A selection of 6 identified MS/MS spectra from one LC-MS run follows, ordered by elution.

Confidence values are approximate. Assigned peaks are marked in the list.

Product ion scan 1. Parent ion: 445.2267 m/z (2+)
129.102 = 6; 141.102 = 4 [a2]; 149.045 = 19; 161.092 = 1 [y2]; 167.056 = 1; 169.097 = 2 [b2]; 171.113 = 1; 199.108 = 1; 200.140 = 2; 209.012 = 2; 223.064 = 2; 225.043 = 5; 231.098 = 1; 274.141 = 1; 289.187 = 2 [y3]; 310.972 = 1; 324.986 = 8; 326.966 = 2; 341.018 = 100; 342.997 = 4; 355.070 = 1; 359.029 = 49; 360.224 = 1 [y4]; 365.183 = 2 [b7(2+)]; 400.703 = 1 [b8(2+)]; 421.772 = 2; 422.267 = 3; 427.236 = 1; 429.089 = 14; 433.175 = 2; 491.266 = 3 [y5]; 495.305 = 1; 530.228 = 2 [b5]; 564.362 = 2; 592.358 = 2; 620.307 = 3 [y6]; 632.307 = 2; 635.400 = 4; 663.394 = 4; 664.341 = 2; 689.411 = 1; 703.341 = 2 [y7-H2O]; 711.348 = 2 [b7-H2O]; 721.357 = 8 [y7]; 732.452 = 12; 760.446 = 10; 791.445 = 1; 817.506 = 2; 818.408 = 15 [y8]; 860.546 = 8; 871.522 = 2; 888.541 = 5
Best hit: APTEMAKAA
Chance of being right: 90%
Protein's organism: Homo sapiens
Order not shown by the fragments: none

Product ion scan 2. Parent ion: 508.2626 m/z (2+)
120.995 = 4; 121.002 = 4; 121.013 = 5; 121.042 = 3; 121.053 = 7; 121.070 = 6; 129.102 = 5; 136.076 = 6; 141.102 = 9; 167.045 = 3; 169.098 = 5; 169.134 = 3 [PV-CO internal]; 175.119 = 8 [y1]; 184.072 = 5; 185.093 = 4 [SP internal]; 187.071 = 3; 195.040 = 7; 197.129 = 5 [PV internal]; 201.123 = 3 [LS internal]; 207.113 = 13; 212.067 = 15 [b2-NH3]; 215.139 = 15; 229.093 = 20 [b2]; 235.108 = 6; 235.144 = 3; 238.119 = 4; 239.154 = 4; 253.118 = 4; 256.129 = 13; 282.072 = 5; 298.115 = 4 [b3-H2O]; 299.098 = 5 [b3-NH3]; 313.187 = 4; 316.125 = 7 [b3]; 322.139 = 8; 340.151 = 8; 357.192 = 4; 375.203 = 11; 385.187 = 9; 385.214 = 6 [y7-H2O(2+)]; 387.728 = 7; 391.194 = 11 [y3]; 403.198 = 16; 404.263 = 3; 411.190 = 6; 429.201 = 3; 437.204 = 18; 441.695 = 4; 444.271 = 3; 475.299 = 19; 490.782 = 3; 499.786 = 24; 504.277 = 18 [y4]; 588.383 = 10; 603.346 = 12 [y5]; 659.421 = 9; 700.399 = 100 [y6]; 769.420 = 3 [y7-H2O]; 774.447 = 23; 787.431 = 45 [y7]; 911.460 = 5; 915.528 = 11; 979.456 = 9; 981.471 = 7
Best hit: NNSPVLSER
Chance of being right: 99%
Protein's organism: Homo sapiens
Order not shown by the fragments: S7-E8
Likely interfering peptide: EIDAIATKR [z=2] - y3 (404.263); b4 (429.201); y4 (475.299); y5 (588.383); y6 (659.421); y7 (774.447)

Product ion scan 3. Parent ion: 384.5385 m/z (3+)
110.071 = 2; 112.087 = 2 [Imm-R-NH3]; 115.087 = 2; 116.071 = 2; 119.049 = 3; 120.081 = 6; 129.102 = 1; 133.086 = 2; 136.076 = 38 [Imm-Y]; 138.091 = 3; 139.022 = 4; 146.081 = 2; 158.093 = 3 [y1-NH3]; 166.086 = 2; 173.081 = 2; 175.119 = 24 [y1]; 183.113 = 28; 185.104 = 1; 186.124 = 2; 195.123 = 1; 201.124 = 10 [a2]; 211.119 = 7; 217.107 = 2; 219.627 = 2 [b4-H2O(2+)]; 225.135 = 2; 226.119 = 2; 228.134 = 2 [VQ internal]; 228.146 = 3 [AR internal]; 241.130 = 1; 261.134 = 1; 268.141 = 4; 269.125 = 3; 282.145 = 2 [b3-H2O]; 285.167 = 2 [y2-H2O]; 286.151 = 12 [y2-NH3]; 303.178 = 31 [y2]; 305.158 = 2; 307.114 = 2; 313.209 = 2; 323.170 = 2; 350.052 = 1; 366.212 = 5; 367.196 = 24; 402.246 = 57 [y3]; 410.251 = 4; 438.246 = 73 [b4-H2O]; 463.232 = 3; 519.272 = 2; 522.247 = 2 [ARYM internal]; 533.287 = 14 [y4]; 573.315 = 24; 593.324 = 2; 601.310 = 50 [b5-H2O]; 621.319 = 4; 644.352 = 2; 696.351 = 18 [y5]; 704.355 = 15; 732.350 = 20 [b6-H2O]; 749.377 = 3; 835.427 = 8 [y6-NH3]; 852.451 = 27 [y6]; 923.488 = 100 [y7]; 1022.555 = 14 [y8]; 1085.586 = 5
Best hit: EVARYMVQR
Chance of being right: 99%
Protein's organism: Homo sapiens
Order not shown by the fragments: none

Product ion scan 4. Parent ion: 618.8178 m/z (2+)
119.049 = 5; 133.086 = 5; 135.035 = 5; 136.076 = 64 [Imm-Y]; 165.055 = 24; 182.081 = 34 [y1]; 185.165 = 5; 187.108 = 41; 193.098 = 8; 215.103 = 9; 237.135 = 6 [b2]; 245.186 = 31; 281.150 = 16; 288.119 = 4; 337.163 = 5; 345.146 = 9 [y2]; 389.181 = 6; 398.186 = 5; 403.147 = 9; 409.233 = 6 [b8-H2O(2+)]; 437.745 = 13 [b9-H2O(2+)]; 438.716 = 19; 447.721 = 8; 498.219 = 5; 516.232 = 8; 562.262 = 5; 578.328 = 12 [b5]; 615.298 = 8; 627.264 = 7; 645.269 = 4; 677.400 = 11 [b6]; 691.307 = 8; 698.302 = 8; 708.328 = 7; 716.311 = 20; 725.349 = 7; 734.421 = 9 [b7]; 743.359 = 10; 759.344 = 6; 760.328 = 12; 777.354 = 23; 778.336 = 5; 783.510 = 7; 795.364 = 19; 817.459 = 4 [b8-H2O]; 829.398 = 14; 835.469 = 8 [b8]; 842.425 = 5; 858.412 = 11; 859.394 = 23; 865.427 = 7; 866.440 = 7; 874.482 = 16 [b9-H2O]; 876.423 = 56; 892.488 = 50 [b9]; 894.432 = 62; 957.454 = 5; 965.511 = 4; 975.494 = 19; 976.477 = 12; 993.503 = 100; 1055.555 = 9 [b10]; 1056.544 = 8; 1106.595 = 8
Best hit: HVLIDVGTGYY
Chance of being right: 99%
Protein's organism: Homo sapiens
Order not shown by the fragments: H1-V2, L3-D5
Likely interfering peptide: DVVDSEALQVY [z=2] - b2 (215.103); y2 (281.150); b5 (516.232); b7 (716.311); b8 (829.398); b9 (957.454)

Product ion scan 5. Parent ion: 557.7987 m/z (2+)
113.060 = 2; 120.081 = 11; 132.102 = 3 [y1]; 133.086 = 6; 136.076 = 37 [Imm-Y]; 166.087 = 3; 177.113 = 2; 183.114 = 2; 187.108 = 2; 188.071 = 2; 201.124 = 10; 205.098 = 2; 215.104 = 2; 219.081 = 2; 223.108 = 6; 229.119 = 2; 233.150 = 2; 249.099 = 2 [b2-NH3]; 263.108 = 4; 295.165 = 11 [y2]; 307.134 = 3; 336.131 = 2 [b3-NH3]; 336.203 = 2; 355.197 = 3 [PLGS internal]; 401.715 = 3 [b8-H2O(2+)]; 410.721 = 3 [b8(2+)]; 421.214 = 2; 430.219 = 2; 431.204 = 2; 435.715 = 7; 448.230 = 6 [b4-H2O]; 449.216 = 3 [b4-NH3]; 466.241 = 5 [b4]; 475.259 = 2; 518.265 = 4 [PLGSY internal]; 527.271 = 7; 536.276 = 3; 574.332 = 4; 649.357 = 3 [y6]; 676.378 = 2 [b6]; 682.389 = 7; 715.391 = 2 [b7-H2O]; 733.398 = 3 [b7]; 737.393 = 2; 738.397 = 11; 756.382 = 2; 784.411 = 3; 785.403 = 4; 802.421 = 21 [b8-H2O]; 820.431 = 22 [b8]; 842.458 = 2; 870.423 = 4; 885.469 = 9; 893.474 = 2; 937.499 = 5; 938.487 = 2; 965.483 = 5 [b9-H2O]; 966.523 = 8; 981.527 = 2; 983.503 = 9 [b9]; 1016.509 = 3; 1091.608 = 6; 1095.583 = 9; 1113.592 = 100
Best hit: QHSLPLGSYL
Chance of being right: 99%
Protein's organism: Homo sapiens
Order not shown by the fragments: Q1-L4, P5-L6

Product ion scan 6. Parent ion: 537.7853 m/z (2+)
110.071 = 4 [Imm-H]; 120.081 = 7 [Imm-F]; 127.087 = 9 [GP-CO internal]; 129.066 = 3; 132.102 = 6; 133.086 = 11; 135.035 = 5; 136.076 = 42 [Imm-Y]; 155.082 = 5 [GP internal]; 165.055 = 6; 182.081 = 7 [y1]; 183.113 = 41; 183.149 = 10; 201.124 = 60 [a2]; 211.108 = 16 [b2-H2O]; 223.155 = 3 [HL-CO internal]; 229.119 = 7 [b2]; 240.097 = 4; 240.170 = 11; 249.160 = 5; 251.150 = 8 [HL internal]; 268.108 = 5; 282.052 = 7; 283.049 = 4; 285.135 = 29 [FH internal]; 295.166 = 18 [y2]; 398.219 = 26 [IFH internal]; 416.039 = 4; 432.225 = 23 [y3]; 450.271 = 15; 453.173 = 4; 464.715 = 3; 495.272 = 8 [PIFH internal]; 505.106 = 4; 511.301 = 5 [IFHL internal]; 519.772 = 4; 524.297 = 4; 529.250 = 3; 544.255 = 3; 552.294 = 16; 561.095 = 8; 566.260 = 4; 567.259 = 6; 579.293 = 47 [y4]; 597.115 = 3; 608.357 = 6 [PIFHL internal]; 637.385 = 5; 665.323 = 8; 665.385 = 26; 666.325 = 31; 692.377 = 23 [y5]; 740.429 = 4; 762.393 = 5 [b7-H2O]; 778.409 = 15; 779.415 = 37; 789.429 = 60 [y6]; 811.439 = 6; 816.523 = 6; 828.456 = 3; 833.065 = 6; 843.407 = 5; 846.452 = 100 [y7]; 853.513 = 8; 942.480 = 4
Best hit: EVGPIFHLY
Chance of being right: 99%
Protein's organism: Homo sapiens
Order not shown by the fragments: E1-V2
Likely interfering peptide: GHEELVLYL [z=2] - y1 (132.102); b4 (453.173); b5 (566.260); b6 (665.323); b7 (778.409)

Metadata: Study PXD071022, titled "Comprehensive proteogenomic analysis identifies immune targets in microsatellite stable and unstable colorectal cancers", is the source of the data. Species sampled: Homo sapiens. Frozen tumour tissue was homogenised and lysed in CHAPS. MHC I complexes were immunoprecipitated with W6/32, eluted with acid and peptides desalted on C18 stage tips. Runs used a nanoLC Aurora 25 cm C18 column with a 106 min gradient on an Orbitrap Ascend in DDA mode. There was no protease digestion in this experiment. Mass spectrometer: Orbitrap Ascend.